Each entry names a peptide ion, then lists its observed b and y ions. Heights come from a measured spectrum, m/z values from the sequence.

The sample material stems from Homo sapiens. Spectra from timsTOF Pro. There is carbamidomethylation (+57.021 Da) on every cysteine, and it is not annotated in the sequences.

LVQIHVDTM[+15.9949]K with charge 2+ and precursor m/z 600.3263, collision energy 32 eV
341.218 83 b3
510.223 47 y4
591.361 46 b5
746.350 80 y6
805.457 64 b7
859.434 52 y7
987.493 100 y8

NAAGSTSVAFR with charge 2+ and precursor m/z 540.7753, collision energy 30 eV
401.178 68 b5
579.325 100 y5
680.373 57 y6
767.405 64 y7
824.426 98 y8
895.463 68 y9
966.500 75 y10

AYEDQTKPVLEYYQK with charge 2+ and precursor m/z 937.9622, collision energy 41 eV
364.150 54 b3
438.235 55 y3
479.177 64 b4
601.298 49 y4
607.236 55 b5
708.284 100 b6
730.341 23 y5
836.378 32 b7
843.425 62 y6
942.493 4 y7
1032.500 35 b9
1039.546 31 y8
1167.641 28 y9
1268.688 28 y10
1274.626 20 b11
1600.753 19 b13

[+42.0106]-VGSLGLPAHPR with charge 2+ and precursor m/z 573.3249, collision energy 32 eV
456.245 52 b5
569.329 45 b6
577.320 39 y5
666.382 36 b7
690.405 100 y6
737.419 10 b8
947.542 75 y9

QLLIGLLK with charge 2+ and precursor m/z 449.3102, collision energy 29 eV
260.197 100 y2
373.281 30 y3
430.302 88 y4
543.386 76 y5
656.471 86 y6
769.555 50 y7

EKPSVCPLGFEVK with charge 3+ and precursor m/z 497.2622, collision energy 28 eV
246.181 34 y2
395.229 21 y7^2+
442.230 20 b4
475.244 29 y8^2+
522.292 23 y4
541.298 38 b5
579.314 100 y5
616.821 23 y11^2+
692.398 46 y6
701.329 17 b6
789.451 66 y7
949.481 21 y8
968.487 12 b9
1048.550 6 y9
1135.582 16 y10

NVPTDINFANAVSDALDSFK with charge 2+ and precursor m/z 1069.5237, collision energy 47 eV
496.240 51 y4
609.324 65 y5
640.330 100 b6
680.361 54 y6
754.373 69 b7
795.388 83 y7
882.420 9 y8
901.441 61 b8
972.479 89 b9
981.489 70 y9
1052.526 24 y10
1166.569 98 y11
1237.606 77 y12

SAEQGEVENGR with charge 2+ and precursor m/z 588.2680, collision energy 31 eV
288.119 100 b3
346.183 70 y3
475.226 92 y4
574.294 57 y5
703.337 94 y6
760.358 65 y7
888.417 89 y8
1017.460 100 y9

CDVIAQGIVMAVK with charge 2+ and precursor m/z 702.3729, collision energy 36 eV
375.133 72 b3
448.259 55 y4
547.327 59 y5
559.254 72 b5
717.433 91 y7
845.491 53 y8
916.528 100 y9
1029.613 38 y10
1128.681 51 y11